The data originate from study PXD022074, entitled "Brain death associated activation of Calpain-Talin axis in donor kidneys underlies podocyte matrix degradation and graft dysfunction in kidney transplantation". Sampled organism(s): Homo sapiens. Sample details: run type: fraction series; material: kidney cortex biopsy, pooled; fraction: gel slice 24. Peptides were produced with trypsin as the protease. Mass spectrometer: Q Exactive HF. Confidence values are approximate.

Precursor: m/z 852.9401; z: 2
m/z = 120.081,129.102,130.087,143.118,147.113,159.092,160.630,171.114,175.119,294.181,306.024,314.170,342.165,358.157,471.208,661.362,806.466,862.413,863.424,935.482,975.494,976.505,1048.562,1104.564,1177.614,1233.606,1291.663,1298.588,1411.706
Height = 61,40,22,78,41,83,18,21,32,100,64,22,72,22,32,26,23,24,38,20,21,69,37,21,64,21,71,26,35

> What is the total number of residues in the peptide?
It contains 15 residues.

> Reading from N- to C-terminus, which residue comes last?
K = lysine.

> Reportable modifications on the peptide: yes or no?
Negative.

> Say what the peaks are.
- 147.113: y1
- 294.181: y2
- 806.466: y7
- 935.482: y8
- 1048.562: y9
- 1177.614: y10
- 1291.663: y11
- 171.114: b2
- 1298.588: b12
- 1411.706: b13
- 129.102: y1-H2O
- 130.087: y1-NH3
- 143.118: a2
- 120.081: imm(F)
- 159.092: imm(W)

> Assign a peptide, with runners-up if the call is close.
AVGWNELEGRDAIFK - 99%